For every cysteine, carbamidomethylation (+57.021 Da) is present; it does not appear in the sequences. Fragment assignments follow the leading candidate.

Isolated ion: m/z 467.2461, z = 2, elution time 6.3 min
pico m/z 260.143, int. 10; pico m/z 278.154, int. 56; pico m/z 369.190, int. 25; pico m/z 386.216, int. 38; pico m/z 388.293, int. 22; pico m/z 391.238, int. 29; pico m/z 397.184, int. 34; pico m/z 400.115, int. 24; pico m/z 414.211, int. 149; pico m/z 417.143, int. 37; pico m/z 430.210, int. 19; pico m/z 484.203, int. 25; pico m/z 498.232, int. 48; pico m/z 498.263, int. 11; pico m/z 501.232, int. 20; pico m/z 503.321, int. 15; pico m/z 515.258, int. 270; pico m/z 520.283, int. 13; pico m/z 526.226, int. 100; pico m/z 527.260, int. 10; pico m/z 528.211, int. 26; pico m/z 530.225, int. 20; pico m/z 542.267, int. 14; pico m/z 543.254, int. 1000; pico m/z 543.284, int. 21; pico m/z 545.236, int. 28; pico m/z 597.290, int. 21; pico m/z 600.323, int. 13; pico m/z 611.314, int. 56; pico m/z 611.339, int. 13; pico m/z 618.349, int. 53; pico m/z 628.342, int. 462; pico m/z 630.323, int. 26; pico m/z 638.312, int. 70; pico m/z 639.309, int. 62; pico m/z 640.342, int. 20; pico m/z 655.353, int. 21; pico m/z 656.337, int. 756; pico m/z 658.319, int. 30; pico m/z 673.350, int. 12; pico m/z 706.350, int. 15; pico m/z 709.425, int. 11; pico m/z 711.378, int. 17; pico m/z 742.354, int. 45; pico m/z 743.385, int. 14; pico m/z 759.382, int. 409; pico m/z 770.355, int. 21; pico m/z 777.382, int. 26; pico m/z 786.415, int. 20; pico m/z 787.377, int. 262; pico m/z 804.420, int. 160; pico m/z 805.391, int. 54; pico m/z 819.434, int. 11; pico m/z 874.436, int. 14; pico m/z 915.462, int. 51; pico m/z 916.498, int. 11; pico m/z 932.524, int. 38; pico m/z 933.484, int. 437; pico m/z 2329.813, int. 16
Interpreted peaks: y2-H2O+ (260.143); y2+ (278.154); a4+ (386.216); y3+ (391.238); b4-NH3+ (397.184); b4+ (414.211); a5+ (515.258); y4+ (520.283); b5-NH3+ (526.226); b5+ (543.254); a6+ (628.342); b6-NH3+ (639.309); b6+ (656.337); y6+ (706.350); a7+ (759.382); b7-NH3+ (770.355); y7+ (777.382); b7+ (787.377); p+ (933.484)
Sequences that fit:
1) RAGEELMK (prob. 0.99)
Modifications: none
Formula: C38H68N12O13S
Bond coverage: 6 of 7
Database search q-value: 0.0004

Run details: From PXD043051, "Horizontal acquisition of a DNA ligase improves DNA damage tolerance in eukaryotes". Biological source: Adineta vaga. The proteins underwent trypsin digestion. The mass spectrometer was timsTOF Pro.